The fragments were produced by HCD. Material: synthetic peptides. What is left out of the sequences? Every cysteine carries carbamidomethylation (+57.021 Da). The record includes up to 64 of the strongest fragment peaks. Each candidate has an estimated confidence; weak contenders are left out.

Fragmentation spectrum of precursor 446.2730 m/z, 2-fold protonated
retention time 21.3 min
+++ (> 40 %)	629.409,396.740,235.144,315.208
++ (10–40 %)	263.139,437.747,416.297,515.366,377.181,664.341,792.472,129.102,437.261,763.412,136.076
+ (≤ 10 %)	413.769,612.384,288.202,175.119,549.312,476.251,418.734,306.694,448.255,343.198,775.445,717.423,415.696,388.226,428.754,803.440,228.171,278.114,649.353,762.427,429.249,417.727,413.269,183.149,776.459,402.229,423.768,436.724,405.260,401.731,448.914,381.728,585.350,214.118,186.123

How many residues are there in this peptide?
Its length is 7 residues.

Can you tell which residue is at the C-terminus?
R (arginine).

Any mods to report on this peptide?
No modifications to list.

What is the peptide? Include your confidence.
{"VYNVKIR": "very strong, 99%"}

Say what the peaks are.
136.076  immonium Y
175.119  y1
186.123  int(NV-CO)
214.118  int(NV)
228.171  int(VK)
235.144  a2
263.139  b2
278.114  int(YN)
288.202  y2
306.694  y5-NH3++
315.208  y5++
377.181  b3
388.226  y6-NH3++
396.740  y6++
416.297  y3
448.255  a4
476.251  b4
515.366  y4
612.384  y5-NH3
629.409  y5
717.423  b6
775.445  y6-NH3
792.472  y6